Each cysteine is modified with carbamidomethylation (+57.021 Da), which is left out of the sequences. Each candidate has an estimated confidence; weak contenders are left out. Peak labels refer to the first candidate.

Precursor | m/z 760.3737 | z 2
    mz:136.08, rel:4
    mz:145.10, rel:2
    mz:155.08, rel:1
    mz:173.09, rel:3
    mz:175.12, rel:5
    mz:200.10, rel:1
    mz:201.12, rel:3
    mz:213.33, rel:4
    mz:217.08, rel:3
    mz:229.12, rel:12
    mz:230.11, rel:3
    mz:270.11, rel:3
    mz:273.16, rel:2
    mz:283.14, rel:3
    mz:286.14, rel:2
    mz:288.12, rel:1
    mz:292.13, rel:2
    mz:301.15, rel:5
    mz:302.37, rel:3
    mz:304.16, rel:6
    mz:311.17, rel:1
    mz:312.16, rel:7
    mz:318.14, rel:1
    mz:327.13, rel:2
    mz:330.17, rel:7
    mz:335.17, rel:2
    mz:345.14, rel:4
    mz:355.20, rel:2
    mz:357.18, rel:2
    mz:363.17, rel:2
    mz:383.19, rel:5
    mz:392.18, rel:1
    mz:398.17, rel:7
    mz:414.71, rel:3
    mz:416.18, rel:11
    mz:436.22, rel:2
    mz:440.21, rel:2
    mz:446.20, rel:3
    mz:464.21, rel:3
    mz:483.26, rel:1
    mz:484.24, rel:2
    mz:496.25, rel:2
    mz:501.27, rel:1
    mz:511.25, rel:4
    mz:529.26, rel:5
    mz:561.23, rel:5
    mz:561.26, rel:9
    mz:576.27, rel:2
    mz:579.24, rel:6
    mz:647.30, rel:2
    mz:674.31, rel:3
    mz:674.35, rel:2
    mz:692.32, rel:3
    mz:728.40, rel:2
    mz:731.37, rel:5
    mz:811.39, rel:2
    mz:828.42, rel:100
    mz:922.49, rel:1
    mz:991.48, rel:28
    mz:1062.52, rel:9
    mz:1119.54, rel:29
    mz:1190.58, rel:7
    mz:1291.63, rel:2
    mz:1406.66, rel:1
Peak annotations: y1 +R (175.12), y2 +E (304.16), y5 +GAE (561.26), y6 +I (674.35), y7 +G (731.37), y8 +P (828.42), y8 2+ (414.71), y9 +Y (991.48), y9 2+ (496.25), y10 +A (1062.52), y11 +G (1119.54), y12 +A (1190.58), y13 +T (1291.63), y14 +D (1406.66), b2 +ID (229.12), b3 +T (330.17), b6 +AGA (529.26), b7 +Y (692.32), y3-NH3 (416.18), y8-NH3 (811.39), b3-H2O (312.16), b4-H2O (383.19), b5-H2O (440.21), b6-H2O (511.25), b7-H2O (674.31), a2 (201.12), a6 (501.27), internal TA-CO (145.10), internal PG (155.08), internal TA (173.09), internal AGA (200.10), internal DT (217.08), internal TAG (230.11), internal DTA-H2O (270.11), internal DTA (288.12), internal GAY (292.13), internal TAGA (301.15), internal YPG (318.14), internal DTAG (345.14), internal AGAY (363.17), imm Y (136.08)
Top candidate: IDTAGAYPGIGAEER (prob. 0.99)
Formula: C65H102N18O24; Error: +0.9 ppm; Share of listed intensity explained: 84%; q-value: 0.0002; Source protein: Acetyl-coenzyme A carboxylase carboxyl transferase subunit alpha (accA, Q5ZXE6); Cleavage: one end was not made by the enzyme; Order taken from the database: G11-E13

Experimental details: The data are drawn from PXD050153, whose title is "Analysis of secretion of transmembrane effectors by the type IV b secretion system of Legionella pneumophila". Taxonomy: Legionella pneumophila. Proteolytic enzyme: trypsin. Instrument = Q Exactive; fragmentation = HCD.